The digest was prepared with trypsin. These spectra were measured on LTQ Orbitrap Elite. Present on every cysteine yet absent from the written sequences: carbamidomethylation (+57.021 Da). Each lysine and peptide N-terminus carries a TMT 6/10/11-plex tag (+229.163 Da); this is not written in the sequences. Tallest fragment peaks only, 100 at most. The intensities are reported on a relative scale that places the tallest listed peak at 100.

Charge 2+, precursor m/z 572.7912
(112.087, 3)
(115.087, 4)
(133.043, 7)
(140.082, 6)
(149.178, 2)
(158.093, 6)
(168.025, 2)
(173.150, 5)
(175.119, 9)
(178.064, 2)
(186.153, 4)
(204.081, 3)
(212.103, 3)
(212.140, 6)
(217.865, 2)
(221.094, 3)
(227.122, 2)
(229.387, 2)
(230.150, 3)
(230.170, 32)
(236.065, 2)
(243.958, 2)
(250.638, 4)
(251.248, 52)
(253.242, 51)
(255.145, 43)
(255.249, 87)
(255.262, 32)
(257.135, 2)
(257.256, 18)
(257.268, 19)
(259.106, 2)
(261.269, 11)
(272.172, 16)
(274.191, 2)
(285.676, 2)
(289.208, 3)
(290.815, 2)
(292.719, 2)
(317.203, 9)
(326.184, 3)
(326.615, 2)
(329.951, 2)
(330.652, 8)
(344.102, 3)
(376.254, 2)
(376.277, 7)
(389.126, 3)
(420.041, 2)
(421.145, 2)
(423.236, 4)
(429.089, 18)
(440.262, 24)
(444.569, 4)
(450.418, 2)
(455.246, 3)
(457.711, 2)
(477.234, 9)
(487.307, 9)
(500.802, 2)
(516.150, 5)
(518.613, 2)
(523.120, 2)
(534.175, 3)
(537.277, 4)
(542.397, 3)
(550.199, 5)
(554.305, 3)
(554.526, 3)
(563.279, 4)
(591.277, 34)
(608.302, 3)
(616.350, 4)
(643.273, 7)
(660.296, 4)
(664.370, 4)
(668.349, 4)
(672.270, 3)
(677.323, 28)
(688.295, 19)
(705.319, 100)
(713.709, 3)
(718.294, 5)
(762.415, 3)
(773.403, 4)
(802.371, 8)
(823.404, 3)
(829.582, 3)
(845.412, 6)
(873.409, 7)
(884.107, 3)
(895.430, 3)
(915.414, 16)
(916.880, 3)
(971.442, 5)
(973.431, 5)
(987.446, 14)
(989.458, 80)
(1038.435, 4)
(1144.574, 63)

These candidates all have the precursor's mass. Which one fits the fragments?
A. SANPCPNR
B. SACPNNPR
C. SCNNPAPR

C, peptide SCNNPAPR. Tally of matched b and y ions: 2 for A, 4 for B and 11 for C.

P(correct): 0.99
Interpreted peaks: [(112.09, "immonium R-NH3"), (133.04, "immonium C(cam)"), (158.09, "y1-NH3"), (175.12, "y1"), (230.17, "whole tag"), (255.15, "y2-NH3"), (272.17, "y2"), (289.21, "a1"), (317.20, "b1"), (326.18, "y3-NH3"), (389.13, "int(CNN)"), (423.24, "y4-NH3"), (440.26, "y4"), (477.23, "b2"), (537.28, "y5-NH3"), (554.31, "y5"), (563.28, "a3"), (591.28, "b3"), (668.35, "y6"), (677.32, "a4"), (688.30, "b4-NH3"), (705.32, "b4"), (802.37, "b5"), (845.41, "a6"), (873.41, "b6"), (1144.57, "p")]